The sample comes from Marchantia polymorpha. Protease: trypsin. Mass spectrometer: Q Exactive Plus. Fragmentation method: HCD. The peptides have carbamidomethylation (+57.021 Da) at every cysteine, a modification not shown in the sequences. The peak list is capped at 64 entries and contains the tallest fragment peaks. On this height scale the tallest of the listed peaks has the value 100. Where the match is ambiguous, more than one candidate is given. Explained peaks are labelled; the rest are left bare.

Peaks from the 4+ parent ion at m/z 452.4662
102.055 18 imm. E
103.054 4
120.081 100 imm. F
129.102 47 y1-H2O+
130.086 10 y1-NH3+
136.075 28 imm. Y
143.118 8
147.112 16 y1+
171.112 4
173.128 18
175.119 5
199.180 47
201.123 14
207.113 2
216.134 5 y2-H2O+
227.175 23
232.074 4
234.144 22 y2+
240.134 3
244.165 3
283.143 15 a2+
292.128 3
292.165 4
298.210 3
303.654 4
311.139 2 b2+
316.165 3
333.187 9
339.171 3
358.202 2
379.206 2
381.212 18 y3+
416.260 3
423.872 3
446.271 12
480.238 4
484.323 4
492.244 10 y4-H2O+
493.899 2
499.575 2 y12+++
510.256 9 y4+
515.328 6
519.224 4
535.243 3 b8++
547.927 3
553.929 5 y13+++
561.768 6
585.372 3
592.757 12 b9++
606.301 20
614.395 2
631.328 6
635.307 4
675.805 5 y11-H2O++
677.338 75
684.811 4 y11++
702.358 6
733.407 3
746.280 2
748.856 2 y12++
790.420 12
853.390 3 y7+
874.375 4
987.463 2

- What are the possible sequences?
  #1 FYKEEEKN(+0.98)DLEFSK | confident

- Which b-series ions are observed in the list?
  b2, b8 and b9.